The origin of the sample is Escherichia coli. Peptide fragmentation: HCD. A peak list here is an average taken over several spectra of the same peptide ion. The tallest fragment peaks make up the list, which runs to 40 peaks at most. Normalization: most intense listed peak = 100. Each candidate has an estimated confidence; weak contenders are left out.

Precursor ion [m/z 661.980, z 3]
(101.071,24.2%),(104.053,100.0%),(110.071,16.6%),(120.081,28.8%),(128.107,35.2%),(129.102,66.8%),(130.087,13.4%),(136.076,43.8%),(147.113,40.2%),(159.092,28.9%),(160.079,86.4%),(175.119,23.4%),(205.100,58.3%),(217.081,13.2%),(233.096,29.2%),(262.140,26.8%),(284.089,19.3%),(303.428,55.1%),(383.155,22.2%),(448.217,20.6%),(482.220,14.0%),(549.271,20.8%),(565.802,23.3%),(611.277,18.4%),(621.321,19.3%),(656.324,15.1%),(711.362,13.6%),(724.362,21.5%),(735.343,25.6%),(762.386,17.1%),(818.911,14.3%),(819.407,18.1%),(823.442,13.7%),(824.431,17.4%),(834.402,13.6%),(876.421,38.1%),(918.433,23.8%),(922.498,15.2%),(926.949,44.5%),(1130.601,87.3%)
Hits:
  MTDNTYQPAKVWTWDK 99%
Molecular formula: C90H130N22O27S
Theoretical neutral mass: 1982.9196 Da
Explained intensity: 66%
Taxon: Escherichia coli
Residues whose order the peaks leave open: N4-T5, Y6-Q7, P8-K10
Assigned peaks:
- 101.071: imm. Q
- 104.053: imm. M
- 129.102: y1-H2O
- 130.087: y1-NH3
- 136.076: imm. Y
- 147.113: y1
- 159.092: imm. W
- 205.100: a2
- 217.081: internal TD
- 233.096: b2
- 262.140: y2
- 448.217: y3
- 549.271: y4
- 565.802: y9++
- 621.321: y10-NH3++
- 711.362: y11++
- 735.343: y5
- 818.911: y13++
- 819.407: y13++ isotope
- 834.402: y6
- 876.421: y14++
- 918.433: y15-NH3++
- 926.949: y15++
- 1130.601: y9